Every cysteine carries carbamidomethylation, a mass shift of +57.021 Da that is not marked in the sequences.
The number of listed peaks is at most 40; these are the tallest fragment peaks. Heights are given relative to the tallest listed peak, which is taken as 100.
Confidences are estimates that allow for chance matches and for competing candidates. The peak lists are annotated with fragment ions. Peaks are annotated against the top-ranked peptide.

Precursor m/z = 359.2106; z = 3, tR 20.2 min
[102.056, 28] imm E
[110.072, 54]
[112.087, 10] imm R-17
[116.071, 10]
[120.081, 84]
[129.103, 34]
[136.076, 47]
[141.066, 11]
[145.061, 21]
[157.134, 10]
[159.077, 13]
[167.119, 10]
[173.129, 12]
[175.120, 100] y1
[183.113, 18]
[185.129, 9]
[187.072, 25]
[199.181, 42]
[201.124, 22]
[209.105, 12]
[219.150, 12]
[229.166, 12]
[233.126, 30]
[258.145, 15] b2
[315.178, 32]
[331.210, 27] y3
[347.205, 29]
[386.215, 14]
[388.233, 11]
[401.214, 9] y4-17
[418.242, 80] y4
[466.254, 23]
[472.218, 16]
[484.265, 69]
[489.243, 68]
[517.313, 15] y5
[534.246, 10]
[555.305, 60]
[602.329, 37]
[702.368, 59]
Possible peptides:
#1 KETVTVSGVR 0.99
Chemical formula: C45H82N14O16
Matched intensity: 24%
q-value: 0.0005
Protein match: Uncharacterized protein (HMPREF9195_00821, A0AA87TFB4)
Residues: 222-231
Precursor neutral mass: 1074.610 Da
Likely co-fragmented peptide: SGEVFAHTAR [z=3] - 145.061 -> b2, 347.205 -> y3, 484.265 -> y4, 555.305 -> y5, 702.368 -> y6

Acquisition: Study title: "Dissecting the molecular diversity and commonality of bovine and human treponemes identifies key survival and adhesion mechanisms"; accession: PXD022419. Sample details: material: cell pellet. Protease for the digest: trypsin. Instrument = Q Exactive.